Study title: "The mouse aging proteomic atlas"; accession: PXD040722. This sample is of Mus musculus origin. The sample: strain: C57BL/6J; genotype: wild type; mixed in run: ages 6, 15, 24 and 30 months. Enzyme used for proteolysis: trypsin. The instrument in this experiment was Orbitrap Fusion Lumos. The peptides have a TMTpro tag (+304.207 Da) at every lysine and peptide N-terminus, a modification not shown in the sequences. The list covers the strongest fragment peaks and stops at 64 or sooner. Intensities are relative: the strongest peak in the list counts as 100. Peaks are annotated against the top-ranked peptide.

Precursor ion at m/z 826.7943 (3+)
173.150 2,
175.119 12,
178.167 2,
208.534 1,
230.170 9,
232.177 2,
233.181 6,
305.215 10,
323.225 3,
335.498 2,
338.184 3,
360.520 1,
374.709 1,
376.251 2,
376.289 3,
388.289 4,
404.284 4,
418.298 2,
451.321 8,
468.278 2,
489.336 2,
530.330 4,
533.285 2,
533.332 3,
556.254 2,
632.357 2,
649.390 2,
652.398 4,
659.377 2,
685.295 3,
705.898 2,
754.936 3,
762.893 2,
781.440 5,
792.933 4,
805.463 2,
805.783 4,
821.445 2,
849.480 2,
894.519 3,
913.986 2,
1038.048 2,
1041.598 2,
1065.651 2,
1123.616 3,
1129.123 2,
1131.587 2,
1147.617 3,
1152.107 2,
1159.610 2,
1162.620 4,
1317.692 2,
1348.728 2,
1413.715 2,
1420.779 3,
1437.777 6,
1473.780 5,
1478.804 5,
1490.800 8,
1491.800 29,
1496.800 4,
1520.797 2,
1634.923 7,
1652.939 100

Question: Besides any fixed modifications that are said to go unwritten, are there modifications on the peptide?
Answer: No modification to report.

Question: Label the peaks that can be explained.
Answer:
305.215	whole tag
451.321	y1
1437.777	b7
781.440	y4
652.398	y3
792.933	b8²⁺
404.284	b1
533.332	b4²⁺
376.289	a1
1420.779	b7-NH3
894.519	y5
849.480	b9²⁺
1038.048	y12²⁺
913.986	b10²⁺
1065.651	b4
1413.715	y9
1041.598	y6

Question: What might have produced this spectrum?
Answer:
1. VNKDNEEFLESNK (99%)

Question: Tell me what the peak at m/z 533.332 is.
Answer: The peak at m/z 533.332 is b4²⁺: the first 4 residues (VNKD), charge 2+.

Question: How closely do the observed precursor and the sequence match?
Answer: The error is +1.1 ppm, given a calculated m/z of 826.7934.

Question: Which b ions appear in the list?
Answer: b1, b4, b7, b8, b9 and b10.

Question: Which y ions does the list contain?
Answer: y1, y3, y4, y5, y6, y9 and y12.